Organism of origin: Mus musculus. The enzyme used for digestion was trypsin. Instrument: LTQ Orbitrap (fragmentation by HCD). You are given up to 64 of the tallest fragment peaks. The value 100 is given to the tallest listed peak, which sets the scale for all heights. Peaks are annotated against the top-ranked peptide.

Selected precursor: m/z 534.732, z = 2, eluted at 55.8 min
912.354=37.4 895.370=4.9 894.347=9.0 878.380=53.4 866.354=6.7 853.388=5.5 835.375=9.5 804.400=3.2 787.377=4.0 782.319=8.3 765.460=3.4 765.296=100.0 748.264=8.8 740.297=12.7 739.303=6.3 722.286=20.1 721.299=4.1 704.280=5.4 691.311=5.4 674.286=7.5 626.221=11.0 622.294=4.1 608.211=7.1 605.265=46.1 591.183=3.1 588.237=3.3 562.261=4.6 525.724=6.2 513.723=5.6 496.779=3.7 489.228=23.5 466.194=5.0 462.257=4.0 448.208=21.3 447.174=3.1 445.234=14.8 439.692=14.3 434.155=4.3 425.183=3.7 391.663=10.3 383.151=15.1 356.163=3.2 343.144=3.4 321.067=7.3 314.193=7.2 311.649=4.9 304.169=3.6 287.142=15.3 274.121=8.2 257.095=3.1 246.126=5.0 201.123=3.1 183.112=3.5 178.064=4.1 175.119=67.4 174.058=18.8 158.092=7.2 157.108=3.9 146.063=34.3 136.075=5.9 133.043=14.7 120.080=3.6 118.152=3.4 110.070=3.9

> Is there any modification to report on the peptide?
Yes, modified as follows: acetylation on the N-terminus, carbamidomethylation on C3 and carbamidomethylation on C4.

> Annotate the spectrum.
y1 +R = 175.119, y3 +MR = 462.257, y4 +C[+57.0215] = 622.294, y4++ = 311.649, y5 +C[+57.0215] = 782.319, y5++ = 391.663, y6++ +L = 448.208, b1 +[+42.0106]-M = 174.058, b2 +L = 287.142, b3 +C[+57.0215] = 447.174, b6 +C[+57.0215]MR = 894.347, y1-H2O = 157.108, y1-NH3 = 158.092, y2-NH3 = 314.193, y3-NH3 = 445.234, y4-NH3 = 605.265, y5-NH3 = 765.296, y5-NH3++ = 383.151, y6-NH3 = 878.380, y6-NH3++ = 439.692, a1 = 146.063, a6 = 866.354, precursor-H2O++ = 525.724, int(LC[+57.0215]-CO) = 246.126, int(LC[+57.0215]) = 274.121, int(C[+57.0215]C[+57.0215]) = 321.067, int(LC[+57.0215]C[+57.0215]) = 434.155, int(C[+57.0215]C[+57.0215]MR) = 608.211, imm(C(cam)) = 133.043

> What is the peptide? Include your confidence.
[+42.0106]-MLC[+57.0215]C[+57.0215]MRR (confidence 0.99)

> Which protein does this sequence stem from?
Neuromodulin (Gap43, P06837), residues 1 to 7.

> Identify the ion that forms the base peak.
That peak, m/z 765.296, is y5-NH3: the last 5 residues (CCMRR), charge 1+ after loss of ammonia.